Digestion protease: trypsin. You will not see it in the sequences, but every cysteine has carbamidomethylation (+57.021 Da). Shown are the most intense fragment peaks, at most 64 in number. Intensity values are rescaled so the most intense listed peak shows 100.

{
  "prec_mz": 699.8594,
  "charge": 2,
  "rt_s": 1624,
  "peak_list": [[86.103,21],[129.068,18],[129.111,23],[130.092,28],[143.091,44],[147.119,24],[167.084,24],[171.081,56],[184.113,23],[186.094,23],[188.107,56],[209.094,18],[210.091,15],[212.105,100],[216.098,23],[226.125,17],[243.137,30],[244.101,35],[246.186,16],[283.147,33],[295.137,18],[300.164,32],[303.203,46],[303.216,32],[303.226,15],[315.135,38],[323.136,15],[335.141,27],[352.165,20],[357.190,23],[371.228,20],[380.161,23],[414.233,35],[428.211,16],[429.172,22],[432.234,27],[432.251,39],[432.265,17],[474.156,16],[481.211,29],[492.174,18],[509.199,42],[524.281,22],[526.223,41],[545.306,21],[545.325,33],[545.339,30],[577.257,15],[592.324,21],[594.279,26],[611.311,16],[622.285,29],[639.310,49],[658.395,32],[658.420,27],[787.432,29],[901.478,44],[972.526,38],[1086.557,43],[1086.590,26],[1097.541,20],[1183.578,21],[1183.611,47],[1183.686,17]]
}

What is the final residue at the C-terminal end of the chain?
It is lysine (K).

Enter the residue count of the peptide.
13 amino acid residues.

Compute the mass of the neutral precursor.
1397.704 Da, where the mass equals 2 times (m/z − 1.00728).

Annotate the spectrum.
246.186  y2 +VK
303.203  y3 +G
432.251  y4 +E
545.325  y5 +I
658.420  y6 +I
787.432  y7 +E
901.478  y8 +N
972.526  y9 +A
1086.590  y10 +N
1183.611  y11 +P
592.324  y11²⁺
216.098  b2 +NT
414.233  y4-H2O
295.137  b3-H2O
481.211  b5-NH3
594.279  b6-H2O
188.107  a2
315.135  int(ANE)
428.211  int(ANEI)
429.172  int(NANE)
526.223  int(PNANE)
639.310  int(PNANEI)

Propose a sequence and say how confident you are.
NTPNANEIIEGVK
Chance of being right: 99%
Alternatives: none found

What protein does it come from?
DNA topoisomerase 1 (topA, A0AAE7P9R0, Helicobacter pylori), residues 650 to 662.

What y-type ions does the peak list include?
y2, y3, y4, y5, y6, y7, y8, y9, y10 and y11.